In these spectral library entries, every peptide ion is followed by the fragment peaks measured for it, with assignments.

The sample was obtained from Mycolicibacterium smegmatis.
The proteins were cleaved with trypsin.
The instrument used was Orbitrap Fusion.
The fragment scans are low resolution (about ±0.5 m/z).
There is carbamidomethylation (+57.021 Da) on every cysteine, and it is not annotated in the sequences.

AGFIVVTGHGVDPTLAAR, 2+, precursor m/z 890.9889
129.1,23 "b2"
136.1,17
147.1,22
173.1,21
175.2,26 "y1"
193.0,18
201.2,24
216.1,64
276.2,34 "b3"
282.2,28
299.2,91 "y3-18"
300.0,37
311.1,15
317.2,41 "y3"
327.9,15
361.2,25 "a4"
370.2,16
376.1,14
389.2,41 "b4"
398.2,32
399.3,17
410.2,15
431.2,14
446.2,25
460.4,18 "a5"
467.2,17
488.3,19 "b5"
516.3,23
518.5,24
524.1,22
545.2,17
559.3,17 "a6"
598.3,33
628.4,100 "y6"
640.3,55
647.1,34
689.8,15
704.4,45
705.4,19
723.6,16
757.4,32
761.5,14
768.4,22
769.4,16
779.4,15
818.5,19
826.2,16
838.9,14
842.6,16 "y8"
851.4,28
899.6,22 "y9"
927.6,21
928.5,15
959.3,17
1023.5,26
1091.7,15
1093.7,33 "y11"
1094.6,20 "y11+i"
1154.6,18
1194.7,49 "y12"
1195.6,17 "y12+i"
1237.7,18
1293.8,15 "y13"
1301.6,15
Estimated confidence: secure

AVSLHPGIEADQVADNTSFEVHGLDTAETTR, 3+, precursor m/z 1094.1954
136.2,27
175.2,58 "y1"
185.1,22
235.2,32
258.1,22 "b3"
263.2,24
288.2,24
315.2,21
377.2,23 "y3"
387.2,22
480.3,100
481.4,40
508.4,94 "b5"
509.3,31 "b5+i"
536.9,25
551.0,69 "y10^2"
562.2,24
583.3,29
627.5,21
678.4,49 "y6"
685.5,22
711.4,27
713.5,24
731.8,22
738.4,54 "y13^2"
756.4,28
782.5,25
793.4,26 "y7"
800.3,21
810.3,33
861.6,22
869.4,26
877.8,23
884.4,22
885.7,23
888.4,27 "y8-18"
889.4,32 "y16^2"
906.6,30 "y8"
936.6,25
943.2,22
963.5,88 "y9"
964.6,63 "y9+i"
965.4,23
971.1,24 "y27^3"
982.7,26 "y18^2"
1032.3,36 "y19^2"
1085.9,36
1088.6,48 "precursor-18^3"
1089.2,33
1090.4,33
1100.6,82 "y10"
1101.5,43 "y10+i"
1153.7,28 "y21^2"
1159.9,22 "b22^2"
1189.5,37 "y22^2"
1199.9,22
1253.9,27 "y23^2"
1325.7,22
1326.6,23
1339.7,28
1357.0,22
1369.8,27
1387.5,63 "y26^2"
1388.1,33 "b27^2"
Estimated confidence: secure

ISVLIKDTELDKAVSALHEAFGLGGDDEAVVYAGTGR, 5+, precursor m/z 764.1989
129.1,17
130.1,10
136.1,32 "imm. Y"
143.2,15
158.1,8
159.1,10
169.2,9
171.1,20
175.2,13 "y1"
185.2,11
199.2,9
215.1,8 "y2-17"
229.1,10
230.1,12
231.1,9
235.1,16
245.1,14
282.2,20 "b3-18"
300.2,10 "b3"
310.2,15
316.2,8 "y3-17"
345.2,15
390.3,48 "y4"
391.2,10 "y4+i"
413.3,19 "b4"
414.2,9
423.4,25
461.3,43 "y5"
462.2,9 "y5+i"
536.4,16
624.3,100 "y6"
625.4,17 "y6+i"
645.4,9
688.6,24
705.1,10
712.4,25 "b20^3 or y21^3"
714.4,12
723.4,72 "y7"
724.4,22 "y7+i"
780.3,38 "b22^3"
781.0,10
813.4,11
818.1,10
822.0,10
822.6,14 "y8"
843.0,12
878.5,34
879.5,14
893.6,9 "y9"
894.6,14
899.0,14 "b17^2"
926.9,13
932.9,50 "b27^3"
969.3,8
975.8,15
991.5,12
999.6,15 "b9"
1032.2,14 "b19^2"
1067.8,22 "b20^2 or y21^2"
1068.6,9
1141.5,20 "b21^2"
1170.1,27
1226.5,14 "b23^2"
1227.5,13
Estimated confidence: secure